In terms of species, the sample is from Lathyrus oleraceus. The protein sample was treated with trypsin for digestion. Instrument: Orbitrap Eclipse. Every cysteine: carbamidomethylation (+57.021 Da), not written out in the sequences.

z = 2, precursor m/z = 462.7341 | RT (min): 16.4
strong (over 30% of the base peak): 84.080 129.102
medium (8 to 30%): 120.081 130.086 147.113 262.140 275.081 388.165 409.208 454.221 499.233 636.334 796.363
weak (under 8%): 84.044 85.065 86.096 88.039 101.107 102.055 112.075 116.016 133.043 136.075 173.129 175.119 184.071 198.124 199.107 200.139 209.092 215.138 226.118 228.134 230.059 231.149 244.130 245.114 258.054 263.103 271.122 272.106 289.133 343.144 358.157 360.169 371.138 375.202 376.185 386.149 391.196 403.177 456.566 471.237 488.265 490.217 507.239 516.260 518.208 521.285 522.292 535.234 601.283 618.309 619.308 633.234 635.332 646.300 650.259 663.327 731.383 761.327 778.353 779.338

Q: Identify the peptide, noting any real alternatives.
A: KCNLFDK (confidence 0.99)

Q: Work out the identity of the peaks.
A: 84.080 imm K-NH3 | 86.096 imm L/I | 88.039 imm D | 101.107 a1 | 120.081 imm F | 129.102 y1-H2O | 130.086 y1-NH3 | 133.043 imm C(cam) | 147.113 y1 | 200.139 int. NL-CO | 228.134 int. NL | 244.130 y2-H2O | 245.114 y2-NH3 | 262.140 y2 | 263.103 int. FD | 271.122 b2-H2O | 272.106 b2-NH3 | 275.081 int. CN | 289.133 b2 | 375.202 int. NLF | 376.185 int. LFD | 386.149 b3-NH3 | 388.165 int. CNL | 391.196 y3-H2O | 403.177 b3 | 409.208 y3 | 454.221 p-NH3^2+ | 488.265 a4 | 499.233 b4-NH3 | 516.260 b4 | 522.292 y4 | 535.234 int. CNLF | 619.308 y5-NH3 | 635.332 a5 | 636.334 y5 | 646.300 b5-NH3 | 663.327 b5 | 761.327 b6-NH3 | 778.353 b6 | 779.338 y6-NH3 | 796.363 y6